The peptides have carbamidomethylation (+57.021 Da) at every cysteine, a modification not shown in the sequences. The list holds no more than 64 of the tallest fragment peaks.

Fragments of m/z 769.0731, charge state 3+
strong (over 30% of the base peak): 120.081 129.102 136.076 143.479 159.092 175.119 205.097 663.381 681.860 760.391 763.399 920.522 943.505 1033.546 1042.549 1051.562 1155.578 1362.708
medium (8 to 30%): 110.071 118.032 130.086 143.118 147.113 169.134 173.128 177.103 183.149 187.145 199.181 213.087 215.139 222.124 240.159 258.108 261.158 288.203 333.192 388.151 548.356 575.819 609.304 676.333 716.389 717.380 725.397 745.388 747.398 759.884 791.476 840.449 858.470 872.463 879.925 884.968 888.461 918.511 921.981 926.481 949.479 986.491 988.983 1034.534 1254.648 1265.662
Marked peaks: no assignments
ID: none found
Neutral mass: 2304.197 Da

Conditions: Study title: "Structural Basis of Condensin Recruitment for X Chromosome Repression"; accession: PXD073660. Organism of origin: Caenorhabditis elegans. Recorded for this sample: treatment: BS3 cross-linking; dose: 0.5 mM BS3; extract: in-gel trypsin digest of cross-linked bands. Digestion: trypsin. For these measurements the instrument was Orbitrap Ascend.